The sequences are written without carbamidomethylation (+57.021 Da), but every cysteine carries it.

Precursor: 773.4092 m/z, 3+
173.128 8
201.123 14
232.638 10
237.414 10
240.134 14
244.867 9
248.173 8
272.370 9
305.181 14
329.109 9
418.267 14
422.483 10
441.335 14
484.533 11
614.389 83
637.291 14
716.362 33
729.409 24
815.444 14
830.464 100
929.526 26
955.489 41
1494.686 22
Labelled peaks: 305.181 is y3; 418.267 is y4; 614.389 is y6; 729.409 is y7; 830.464 is y8; 929.526 is y9; 240.134 is b2; 716.362 is b6; 201.123 is y2-NH3; 955.489 is b9-H2O
Leading candidate: (-17.03)-QKLEAYVASVESTVTDPVLSAK, 0.90
PTMs: cyclisation to pyroglutamate on the N-terminus; Calculated mass: 2317.2053 Da; Precursor mass error: +0.2 ppm; Explained intensity: 71%; Backbone bonds with an ion: 8 of 21; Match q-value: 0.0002; From protein: Hsp70 chaperone Ssb (SSB1, Q5A397); Residues: 544-565; Species: Candida albicans

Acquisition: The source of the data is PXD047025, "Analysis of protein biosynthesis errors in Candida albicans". The sample was taken from Candida albicans. Conditions of this sample: strain: T0; genotype: wild type; material: cells; medium: YPD; time: exponential phase (OD 1.0-1.5). The digestion used trypsin. Instrument: Q Exactive.